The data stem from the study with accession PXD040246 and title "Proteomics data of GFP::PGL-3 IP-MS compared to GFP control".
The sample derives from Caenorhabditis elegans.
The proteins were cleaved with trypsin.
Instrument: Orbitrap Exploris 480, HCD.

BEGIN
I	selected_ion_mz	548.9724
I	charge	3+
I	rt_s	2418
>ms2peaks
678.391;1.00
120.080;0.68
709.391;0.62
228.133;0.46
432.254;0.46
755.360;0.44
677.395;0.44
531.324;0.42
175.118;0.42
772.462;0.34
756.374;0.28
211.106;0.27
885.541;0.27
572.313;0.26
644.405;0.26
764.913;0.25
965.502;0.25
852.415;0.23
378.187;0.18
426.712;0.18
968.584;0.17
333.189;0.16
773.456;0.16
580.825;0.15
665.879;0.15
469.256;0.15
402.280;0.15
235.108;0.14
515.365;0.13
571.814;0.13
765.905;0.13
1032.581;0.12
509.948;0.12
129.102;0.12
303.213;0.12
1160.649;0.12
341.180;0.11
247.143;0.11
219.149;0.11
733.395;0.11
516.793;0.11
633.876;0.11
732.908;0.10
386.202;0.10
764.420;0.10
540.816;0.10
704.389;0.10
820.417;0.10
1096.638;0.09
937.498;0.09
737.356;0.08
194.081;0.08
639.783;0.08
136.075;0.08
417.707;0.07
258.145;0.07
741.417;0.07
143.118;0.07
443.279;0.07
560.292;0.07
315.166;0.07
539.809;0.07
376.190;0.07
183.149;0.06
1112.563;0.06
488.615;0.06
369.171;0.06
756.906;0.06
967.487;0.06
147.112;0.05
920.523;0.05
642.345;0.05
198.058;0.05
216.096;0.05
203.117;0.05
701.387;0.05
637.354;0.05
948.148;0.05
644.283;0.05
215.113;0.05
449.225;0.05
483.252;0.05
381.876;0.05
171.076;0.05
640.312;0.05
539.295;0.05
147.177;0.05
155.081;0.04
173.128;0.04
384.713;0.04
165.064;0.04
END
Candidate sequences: none found
Measured neutral mass: 1643.895 Da